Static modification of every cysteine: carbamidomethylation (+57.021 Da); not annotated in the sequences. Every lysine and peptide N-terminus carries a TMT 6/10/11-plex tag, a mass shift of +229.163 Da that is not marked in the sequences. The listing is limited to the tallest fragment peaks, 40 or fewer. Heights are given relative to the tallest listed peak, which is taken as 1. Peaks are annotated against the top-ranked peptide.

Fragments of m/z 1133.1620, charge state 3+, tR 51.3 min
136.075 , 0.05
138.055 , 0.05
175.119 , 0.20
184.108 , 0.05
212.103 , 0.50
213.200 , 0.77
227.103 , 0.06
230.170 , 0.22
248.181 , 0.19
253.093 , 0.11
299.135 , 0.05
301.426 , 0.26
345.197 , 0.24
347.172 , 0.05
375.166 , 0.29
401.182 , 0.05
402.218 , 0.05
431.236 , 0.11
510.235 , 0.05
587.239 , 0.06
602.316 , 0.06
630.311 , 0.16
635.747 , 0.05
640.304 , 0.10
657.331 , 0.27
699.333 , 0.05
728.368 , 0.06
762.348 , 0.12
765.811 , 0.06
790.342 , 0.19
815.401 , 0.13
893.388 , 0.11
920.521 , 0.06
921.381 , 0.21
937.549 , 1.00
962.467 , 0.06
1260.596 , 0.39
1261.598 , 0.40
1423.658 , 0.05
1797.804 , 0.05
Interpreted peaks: 175.119 -> y_1 +R; 431.236 -> y_3 +QQ; 657.331 -> y_5 +PE; 728.368 -> y_6 +A; 815.401 -> y_7 +S; 962.467 -> y_8 +F; 1260.596 -> y_11 +PNS; 1423.658 -> y_12 +Y; 1797.804 -> y_15 +PNY; 345.197 -> b_1 +D; 402.218 -> b_2 +G; 630.311 -> b_4 +PM; 790.342 -> b_5 +C; 921.381 -> b_6 +M; 587.239 -> b_8++ +HD; 640.304 -> y_5-NH3; 635.747 -> b_9-NH3++; 602.316 -> a_4; 762.348 -> a_5; 893.388 -> a_6; 299.135 -> internal-PNS; 375.166 -> internal-PNY; 136.075 -> Imm-Y; 230.170 -> tag ion; 1261.598 -> y_11 isotope
Sequences that fit:
* DGPMCMHDNQGGAPNYYPNSFSAPEQQR [0.99]
Theoretical neutral mass: 3396.4549 Da
Protein: Catalase (Cat, P24270)
Protein positions: 389-416
Precursor neutral mass: 3396.464 Da
Order not shown by the fragments: P3-M4, H7-D8, N9-A13, P14-Y16, P18-S20, P24-E25

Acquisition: Organism(s): Mus musculus. The enzyme used for digestion was trypsin. The fragmentation method was HCD, and the measurements were made on Q Exactive HF.